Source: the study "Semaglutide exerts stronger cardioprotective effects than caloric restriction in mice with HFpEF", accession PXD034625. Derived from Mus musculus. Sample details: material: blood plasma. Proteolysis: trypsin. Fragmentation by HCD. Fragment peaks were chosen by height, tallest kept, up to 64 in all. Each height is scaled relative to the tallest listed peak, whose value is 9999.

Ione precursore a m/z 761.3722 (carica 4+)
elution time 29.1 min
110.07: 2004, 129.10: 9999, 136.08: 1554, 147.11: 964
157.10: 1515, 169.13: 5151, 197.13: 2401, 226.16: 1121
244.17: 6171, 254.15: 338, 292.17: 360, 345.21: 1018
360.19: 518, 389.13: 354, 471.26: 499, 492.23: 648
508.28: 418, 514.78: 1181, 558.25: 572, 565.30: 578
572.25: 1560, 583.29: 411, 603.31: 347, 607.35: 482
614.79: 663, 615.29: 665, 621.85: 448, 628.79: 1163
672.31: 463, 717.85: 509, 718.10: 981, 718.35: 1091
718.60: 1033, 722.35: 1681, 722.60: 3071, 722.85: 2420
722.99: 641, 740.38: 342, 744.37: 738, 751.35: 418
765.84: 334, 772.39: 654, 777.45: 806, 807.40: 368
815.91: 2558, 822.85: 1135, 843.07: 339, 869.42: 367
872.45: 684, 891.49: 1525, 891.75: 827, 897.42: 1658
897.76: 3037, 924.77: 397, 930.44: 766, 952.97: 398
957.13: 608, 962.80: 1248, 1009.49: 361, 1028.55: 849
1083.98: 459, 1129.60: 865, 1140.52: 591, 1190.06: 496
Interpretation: GVPVYKDHENC(+57.02)ISGEDITHNGIVYTPK
Conf.: confident
Modified residues: carbamidomethylation on C11 | Error: +1.4 ppm | Bond coverage: 18 of 26 | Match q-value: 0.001 | Taxon: Mus musculus | Order taken from the database: G1-V2, K6-E9, N10-C11, G14-D16, G21-I22
Assignments: 110.07 -> imm H; 129.10 -> a2; 136.08 -> imm Y; 147.11 -> y1; 157.10 -> b2; 169.13 -> internal-VP-CO; 197.13 -> internal-VP; 226.16 -> a3; 244.17 -> y2; 254.15 -> b3; 292.17 -> internal-YK; 345.21 -> y3; 360.19 -> internal-PVY; 389.13 -> internal-SGED; 508.28 -> y4; 514.78 -> y9++; 565.30 -> y10++; 603.31 -> internal-PVYKD; 607.35 -> y5; 621.85 -> y11++; 672.31 -> b18+++; 722.35 -> y25++++; 722.60 -> y25++++ M+1; 722.85 -> y25++++ M+2; 740.38 -> internal-PVYKDH; 772.39 -> y14++; 777.45 -> y7; 807.40 -> y15-NH3++; 815.91 -> y15++; 843.07 -> y22+++; 872.45 -> y16++; 891.49 -> y8; 897.42 -> y23+++; 897.76 -> y23+++ M+1; 930.44 -> y24+++; 962.80 -> y25+++; 1009.49 -> y18++; 1028.55 -> y9; 1129.60 -> y10